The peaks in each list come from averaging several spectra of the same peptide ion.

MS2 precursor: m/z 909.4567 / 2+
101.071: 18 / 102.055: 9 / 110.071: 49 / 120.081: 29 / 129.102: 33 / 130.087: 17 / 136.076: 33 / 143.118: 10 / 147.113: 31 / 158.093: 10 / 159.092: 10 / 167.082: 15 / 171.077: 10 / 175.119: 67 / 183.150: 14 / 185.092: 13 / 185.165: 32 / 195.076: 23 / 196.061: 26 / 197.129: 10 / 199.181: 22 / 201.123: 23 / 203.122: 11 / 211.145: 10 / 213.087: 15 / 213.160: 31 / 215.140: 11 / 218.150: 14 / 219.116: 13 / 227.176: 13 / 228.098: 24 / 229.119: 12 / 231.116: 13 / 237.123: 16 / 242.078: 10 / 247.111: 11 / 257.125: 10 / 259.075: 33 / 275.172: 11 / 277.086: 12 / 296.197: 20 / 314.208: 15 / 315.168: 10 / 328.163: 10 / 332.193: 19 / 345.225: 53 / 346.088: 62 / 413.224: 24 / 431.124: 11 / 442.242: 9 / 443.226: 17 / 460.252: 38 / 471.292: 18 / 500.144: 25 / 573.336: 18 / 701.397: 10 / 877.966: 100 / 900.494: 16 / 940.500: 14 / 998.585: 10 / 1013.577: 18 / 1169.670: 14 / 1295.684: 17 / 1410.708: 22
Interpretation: EM(ox)N(deam)GSLGVLAQQLQNAK (0.99)
Formula: C75H128N22O28S
Monoisotopic mass: 1816.8989 Da
Cleavages seen: 10 of 16
Residues whose order the peaks leave open: E1-M2, N3-L6, G7-V8, A10-Q11
Ions assigned:
mz,ion
147.113,y1
218.150,y2
332.193,y3
460.252,y4
573.336,y5
701.397,y6
900.494,y8
1013.577,y9
1169.670,y11
277.086,b2
129.102,y1-H2O
130.087,y1-NH3
201.123,y2-NH3
315.168,y3-NH3
443.226,y4-NH3
442.242,y8-NH3^2
213.087,b2-CH4SO
259.075,b2-H2O
431.124,b4-H2O
102.055,a1
328.163,int(AQQ)
101.071,immonium Q

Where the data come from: Species sampled: Escherichia coli. For these spectra the fragmentation method was HCD.